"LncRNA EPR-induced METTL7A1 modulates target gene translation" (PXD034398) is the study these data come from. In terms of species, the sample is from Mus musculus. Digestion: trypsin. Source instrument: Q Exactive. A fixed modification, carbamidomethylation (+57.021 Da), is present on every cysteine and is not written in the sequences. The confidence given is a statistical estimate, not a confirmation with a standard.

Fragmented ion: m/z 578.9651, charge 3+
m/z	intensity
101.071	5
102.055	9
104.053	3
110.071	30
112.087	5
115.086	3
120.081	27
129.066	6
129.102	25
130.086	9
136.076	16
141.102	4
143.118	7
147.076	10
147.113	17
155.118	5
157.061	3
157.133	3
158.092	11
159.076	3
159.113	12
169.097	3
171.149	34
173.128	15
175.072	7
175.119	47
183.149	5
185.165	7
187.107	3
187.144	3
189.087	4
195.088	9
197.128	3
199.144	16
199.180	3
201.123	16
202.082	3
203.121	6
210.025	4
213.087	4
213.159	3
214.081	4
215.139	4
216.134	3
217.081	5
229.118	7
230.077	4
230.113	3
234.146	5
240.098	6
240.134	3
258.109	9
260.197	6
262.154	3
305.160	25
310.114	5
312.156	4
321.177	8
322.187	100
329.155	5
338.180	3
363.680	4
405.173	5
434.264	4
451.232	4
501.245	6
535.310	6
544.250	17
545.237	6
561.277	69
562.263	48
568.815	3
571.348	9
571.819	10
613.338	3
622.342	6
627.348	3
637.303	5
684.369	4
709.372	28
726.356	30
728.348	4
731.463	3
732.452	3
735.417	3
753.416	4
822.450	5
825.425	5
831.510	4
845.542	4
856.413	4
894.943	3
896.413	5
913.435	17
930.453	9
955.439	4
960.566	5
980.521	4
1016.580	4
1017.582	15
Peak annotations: y1 +K = 147.113 | y2 +S = 234.146 | y3 +S = 321.177 | y4 +L = 434.264 | y5 +T = 535.310 | y6 +S = 622.342 | y7 +S = 709.372 | y8 +I = 822.450 | y14^2 = 753.416 | b2 +ND = 230.077 | b7 = 856.413 | b8 +G = 913.435 | y1-18 = 129.102 | y1-17 = 130.086 | y2-18 = 216.134 | b8-17 = 896.413 | a2 = 202.082 | immonium E = 102.055 | immonium R-17 = 112.087
Possible sequences:
- NDLRIEDGISSTLSSK (fairly confident)
Mods: none
Calculated mass: 1733.8796 Da
Precursor mass error: -3.5 ppm
Explained intensity: 17%
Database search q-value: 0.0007
From protein: Leucine zipper protein 1 (Luzp1, Q8R4U7)
Protein positions: 239-254
Precursor neutral mass: 1733.873 Da
Order not shown by the fragments: N1-D2, L3-D7